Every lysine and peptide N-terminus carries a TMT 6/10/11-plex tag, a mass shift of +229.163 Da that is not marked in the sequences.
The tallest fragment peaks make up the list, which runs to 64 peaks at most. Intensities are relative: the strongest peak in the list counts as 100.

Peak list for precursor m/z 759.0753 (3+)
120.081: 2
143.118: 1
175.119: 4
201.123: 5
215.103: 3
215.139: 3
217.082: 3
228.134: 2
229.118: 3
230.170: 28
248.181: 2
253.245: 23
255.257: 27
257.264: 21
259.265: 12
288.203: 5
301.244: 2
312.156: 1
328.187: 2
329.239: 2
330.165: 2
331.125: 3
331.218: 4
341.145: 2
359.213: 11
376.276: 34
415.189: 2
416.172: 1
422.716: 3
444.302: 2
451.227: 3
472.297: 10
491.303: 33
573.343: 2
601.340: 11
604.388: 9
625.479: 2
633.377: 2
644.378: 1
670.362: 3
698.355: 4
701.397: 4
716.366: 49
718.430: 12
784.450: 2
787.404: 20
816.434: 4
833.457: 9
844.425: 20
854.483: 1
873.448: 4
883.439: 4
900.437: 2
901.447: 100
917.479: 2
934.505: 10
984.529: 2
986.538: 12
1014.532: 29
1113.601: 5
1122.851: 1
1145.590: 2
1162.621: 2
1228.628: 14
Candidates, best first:
1. ELEDAGGLVDLTDNLDK - confident, 99%
Modified residues: only the fixed ones | Formula: C92[13C]8H165N21[15N]2O36 | Monoisotopic mass: 2274.1997 Da | Error: +1.9 ppm | Intensity explained: 79% | Bond coverage: 16 of 16 | Organism: Pisum sativum | Observed mass: 2274.204 Da | Stretches of unproven order: none
Annotated peaks: 201.123 [internal DL-CO], 215.103 [internal VD], 215.139 [internal LT], 217.082 [internal TD], 228.134 [internal NL], 229.118 [internal DL], 230.170 [cleaved tag], 312.156 [internal DLT-H2O], 328.187 [internal LVD], 330.165 [internal DLT], 331.125 [internal TDN], 331.218 [a1], 359.213 [b1], 376.276 [y1], 444.302 [a2], 472.297 [b2], 491.303 [y2], 573.343 [a3], 601.340 [b3], 604.388 [y3], 698.355 [b4-H2O], 701.397 [y4-NH3], 716.366 [b4], 718.430 [y4], 787.404 [b5], 816.434 [y5-NH3], 833.457 [y5], 844.425 [b6], 873.448 [a7], 883.439 [b7-H2O], 901.447 [b7], 917.479 [y6-NH3], 934.505 [y6], 986.538 [a8], 1014.532 [b8], 1113.601 [b9], 1145.590 [y8-NH3], 1162.621 [y8], 1228.628 [b10]

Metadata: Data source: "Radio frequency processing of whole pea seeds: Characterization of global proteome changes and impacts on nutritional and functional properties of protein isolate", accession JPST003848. Organism: Lathyrus oleraceus subsp. oleraceus. Conditions of this sample: material: seed protein isolate. Proteins were digested with trypsin. The mass spectrometer was Q Exactive.